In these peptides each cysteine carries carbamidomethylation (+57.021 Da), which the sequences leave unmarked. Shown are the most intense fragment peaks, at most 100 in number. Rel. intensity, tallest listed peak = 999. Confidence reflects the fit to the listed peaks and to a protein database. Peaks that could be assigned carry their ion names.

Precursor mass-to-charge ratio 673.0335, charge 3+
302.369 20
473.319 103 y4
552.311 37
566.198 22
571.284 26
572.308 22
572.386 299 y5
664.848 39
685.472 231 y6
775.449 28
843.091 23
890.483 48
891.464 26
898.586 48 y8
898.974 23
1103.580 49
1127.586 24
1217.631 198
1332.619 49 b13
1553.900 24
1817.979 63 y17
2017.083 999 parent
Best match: AQASNM[Oxidation]KDSGLNVIVGLRK
Conf.: 90%
Formula: C84H149N27O28S; Precursor mass error: +0.0 ppm; Intensity explained: 75%; Backbone bonds with an ion: 5 of 18; Source protein: Ketol-acid reductoisomerase (NADP(+)) (ilvC, A0A060HPS6); Location: 32-50; Precursor neutral mass: 2016.079 Da; Residues whose order the peaks leave open: A1-Q2, A3-L11, N12-V13, G16-K19

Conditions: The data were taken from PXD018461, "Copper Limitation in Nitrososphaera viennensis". The sample is from Nitrososphaera viennensis EN76. The sample: strain: EN76; material: cells; treatment: copper limitation (TETA chelator); time: 13 days; extract: TRIzol protein extract. Digested with trypsin. Data were collected on Q Exactive Plus. Charge deconvolution was applied to those fragments whose charge was readable.